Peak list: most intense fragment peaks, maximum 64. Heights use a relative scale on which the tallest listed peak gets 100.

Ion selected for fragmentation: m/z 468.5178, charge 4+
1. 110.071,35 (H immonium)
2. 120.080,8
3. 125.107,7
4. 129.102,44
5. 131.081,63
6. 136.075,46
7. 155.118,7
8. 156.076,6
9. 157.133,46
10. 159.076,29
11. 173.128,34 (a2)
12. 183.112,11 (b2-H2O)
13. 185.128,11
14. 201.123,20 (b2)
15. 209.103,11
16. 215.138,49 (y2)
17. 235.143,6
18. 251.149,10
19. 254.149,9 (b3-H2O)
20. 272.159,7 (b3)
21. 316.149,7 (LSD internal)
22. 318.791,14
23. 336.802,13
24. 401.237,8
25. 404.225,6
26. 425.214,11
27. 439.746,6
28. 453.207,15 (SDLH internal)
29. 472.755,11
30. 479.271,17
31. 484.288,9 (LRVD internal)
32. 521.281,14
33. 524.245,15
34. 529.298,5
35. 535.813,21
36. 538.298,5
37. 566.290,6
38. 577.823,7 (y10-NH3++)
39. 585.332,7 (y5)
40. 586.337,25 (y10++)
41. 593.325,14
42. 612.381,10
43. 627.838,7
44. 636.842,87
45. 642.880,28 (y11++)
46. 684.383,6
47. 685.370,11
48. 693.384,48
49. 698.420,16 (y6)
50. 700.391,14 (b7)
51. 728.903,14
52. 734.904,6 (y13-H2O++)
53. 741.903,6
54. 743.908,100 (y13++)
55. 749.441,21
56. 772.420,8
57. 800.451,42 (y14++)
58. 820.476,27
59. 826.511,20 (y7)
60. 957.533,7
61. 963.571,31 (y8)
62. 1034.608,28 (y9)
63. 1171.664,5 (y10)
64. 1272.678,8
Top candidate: LSALSDLHAHKLRVDPV (prob. 0.99)
Error: -0.2 ppm; Explained intensity: 42%; Bonds covered: 11 of 16; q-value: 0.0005; Source protein: Hemoglobin subunit alpha (HBA1, P69905); Protein's organism: Homo sapiens; Observed mass: 1870.042 Da; Order not shown by the fragments: L1-S2, S5-D6, R13-D15, P16-V17

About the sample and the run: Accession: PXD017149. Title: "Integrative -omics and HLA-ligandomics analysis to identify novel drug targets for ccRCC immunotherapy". The sample material stems from Homo sapiens. Sample conditions: material: tumor tissue; clinical group: clear cell renal cell carcinoma; extract: HLA class II peptides (Tü39 and L243 immunoprecipitation). Enzyme: none (no digestion step). For these measurements the instrument was LTQ Orbitrap and fragmentation was done by HCD.